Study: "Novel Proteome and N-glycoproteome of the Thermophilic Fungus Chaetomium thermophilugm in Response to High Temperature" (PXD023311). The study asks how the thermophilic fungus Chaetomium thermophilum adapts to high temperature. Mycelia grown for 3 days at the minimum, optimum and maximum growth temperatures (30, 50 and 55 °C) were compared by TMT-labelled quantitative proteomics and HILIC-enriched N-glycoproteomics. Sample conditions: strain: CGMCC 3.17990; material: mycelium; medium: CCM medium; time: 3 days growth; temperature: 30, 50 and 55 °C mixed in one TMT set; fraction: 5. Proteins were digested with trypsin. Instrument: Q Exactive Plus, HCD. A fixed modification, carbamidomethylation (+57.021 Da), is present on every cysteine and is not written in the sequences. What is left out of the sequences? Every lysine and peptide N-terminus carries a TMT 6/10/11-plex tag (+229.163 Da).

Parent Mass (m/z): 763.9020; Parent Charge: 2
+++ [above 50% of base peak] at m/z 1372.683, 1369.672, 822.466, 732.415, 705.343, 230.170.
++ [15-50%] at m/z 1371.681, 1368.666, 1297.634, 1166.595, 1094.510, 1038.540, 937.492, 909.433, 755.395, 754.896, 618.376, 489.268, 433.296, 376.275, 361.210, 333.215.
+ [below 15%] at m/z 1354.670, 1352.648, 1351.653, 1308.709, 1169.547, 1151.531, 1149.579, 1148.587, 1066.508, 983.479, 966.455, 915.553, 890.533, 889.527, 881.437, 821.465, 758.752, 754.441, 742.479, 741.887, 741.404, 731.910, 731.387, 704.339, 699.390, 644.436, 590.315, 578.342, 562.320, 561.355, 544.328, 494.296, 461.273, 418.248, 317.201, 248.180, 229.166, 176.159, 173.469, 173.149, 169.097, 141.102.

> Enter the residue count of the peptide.
10 residues long.

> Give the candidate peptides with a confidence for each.
MQTDGFGQGK
Est. probability: 0.99

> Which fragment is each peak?
y6 (822.466) | b4 (705.343) | whole tag (230.170) | precursor-NH3++ (755.395) | y4 (618.376) | b1 (361.210) | y2 (433.296) | precursor-H2O++ (754.896) | b2 (489.268) | y8 (1038.540) | y9 (1166.595) | y1 (376.275) | a1 (333.215) | y7 (937.492) | b6 (909.433) | b8 (1094.510) | a6 (881.437) | y3 (561.355) | b3 (590.315) | b7 (966.455) | y9-NH3 (1149.579) | b9 (1151.531) | a2 (461.273) | a3 (562.320) | y3-NH3 (544.328) | y9-H2O (1148.587)

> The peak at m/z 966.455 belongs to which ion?
You are looking at b7 at m/z 966.455, which corresponds to the first 7 residues (MQTDGFG), charge 1+.